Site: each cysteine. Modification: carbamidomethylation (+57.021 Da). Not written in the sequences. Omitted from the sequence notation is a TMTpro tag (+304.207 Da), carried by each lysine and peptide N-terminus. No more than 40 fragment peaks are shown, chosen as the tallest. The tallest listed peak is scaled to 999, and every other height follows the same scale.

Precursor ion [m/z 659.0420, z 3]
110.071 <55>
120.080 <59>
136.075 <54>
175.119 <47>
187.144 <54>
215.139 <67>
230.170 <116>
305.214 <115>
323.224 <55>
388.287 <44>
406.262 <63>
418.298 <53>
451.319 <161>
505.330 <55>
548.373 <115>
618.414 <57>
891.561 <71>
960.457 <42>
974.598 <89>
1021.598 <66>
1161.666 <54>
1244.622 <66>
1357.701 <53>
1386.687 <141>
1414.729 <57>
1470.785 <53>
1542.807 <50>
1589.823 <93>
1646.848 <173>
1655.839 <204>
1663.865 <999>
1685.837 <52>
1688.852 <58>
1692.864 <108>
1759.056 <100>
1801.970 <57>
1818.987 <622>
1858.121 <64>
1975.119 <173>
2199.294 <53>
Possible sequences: {"TVIIEQSWGSPK + a sodium ion in place of a proton (+21.982 Da) (site open)": "tentative"}
What each peak is: 1975.119 parent; 451.319 y1; 305.214 whole tag; 548.373 y2; 1244.622 y8; 406.262 b1; 618.414 b3; 505.330 b2; 1470.785 y10; 1357.701 y9

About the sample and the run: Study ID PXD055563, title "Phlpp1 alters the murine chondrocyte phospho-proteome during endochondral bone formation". Source species: Mus musculus. Sample details: material: chondrocytes; extract: total protein (unenriched); fraction: 12. The proteins had been digested by trypsin. The instrument was Orbitrap Fusion Lumos.